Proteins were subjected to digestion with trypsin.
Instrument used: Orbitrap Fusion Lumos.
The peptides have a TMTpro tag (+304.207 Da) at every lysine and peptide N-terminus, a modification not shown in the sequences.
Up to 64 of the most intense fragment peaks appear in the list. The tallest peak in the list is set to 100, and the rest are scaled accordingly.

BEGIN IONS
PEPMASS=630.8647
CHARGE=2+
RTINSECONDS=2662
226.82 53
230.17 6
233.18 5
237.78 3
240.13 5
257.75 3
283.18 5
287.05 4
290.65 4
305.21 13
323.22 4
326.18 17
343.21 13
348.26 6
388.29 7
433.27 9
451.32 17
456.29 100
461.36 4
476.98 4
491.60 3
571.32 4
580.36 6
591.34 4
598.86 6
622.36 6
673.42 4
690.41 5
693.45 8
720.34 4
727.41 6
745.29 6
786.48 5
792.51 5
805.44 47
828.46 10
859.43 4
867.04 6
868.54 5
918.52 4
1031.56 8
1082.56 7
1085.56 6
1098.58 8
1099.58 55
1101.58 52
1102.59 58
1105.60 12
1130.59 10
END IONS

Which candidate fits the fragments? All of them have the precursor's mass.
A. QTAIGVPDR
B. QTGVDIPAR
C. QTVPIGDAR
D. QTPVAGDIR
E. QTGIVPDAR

Result: B, QTGVDIPAR. Per candidate, the matched b and y ions number 3 for A, 10 for B, 3 for C, 3 for D and 4 for E.

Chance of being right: 99%
Annotated peaks: 305.21 whole tag, 326.18 y3-NH3, 343.21 y3, 433.27 b1, 456.29 y4, 571.32 y5, 591.34 b3, 622.36 precursor-NH3²⁺, 690.41 b4, 727.41 y7, 805.44 b5, 828.46 y8, 918.52 b6